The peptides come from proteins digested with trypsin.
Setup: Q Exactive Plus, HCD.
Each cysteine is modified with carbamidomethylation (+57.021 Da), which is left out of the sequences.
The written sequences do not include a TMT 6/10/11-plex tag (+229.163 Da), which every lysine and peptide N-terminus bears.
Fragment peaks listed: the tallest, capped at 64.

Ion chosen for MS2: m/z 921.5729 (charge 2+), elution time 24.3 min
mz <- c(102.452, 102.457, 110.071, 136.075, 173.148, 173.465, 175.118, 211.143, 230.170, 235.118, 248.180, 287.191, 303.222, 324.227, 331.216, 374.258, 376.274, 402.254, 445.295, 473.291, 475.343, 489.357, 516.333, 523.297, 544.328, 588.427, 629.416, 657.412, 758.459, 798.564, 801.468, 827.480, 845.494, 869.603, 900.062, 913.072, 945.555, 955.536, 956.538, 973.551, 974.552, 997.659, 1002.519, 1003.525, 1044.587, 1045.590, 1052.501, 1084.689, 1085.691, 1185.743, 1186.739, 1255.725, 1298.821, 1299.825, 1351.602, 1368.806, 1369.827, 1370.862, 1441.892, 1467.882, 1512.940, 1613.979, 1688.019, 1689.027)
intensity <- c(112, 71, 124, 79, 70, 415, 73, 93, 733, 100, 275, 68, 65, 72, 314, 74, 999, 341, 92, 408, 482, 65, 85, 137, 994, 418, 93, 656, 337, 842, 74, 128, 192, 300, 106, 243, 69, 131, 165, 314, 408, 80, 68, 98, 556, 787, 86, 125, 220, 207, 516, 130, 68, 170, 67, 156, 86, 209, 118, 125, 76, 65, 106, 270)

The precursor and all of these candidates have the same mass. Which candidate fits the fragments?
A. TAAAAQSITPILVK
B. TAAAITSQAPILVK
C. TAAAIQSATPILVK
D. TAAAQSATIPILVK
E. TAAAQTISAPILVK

It's B: TAAAITSQAPILVK. Count the b and y ions that match: 10 for A, 18 for B, 12 for C, 10 for D and 12 for E.

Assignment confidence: confident, 99%
Assignments: internal-PI (211.143), whole tag (230.170), a_1 (303.222), internal-PIL (324.227), b_1 (331.216), a_2 (374.258), y_1 (376.274), b_2 (402.254), a_3 (445.295), b_3 (473.291), y_2 (475.343), a_4 (516.333), b_4 (544.328), y_3 (588.427), a_5 (629.416), b_5 (657.412), b_6 (758.459), y_5 (798.564), b_7-H2O (827.480), b_7 (845.494), y_6 (869.603), a_8 (945.555), b_8-H2O (955.536), b_8 (973.551), y_7 (997.659), b_9 (1044.587), y_8 (1084.689), y_9 (1185.743), y_10 (1298.821)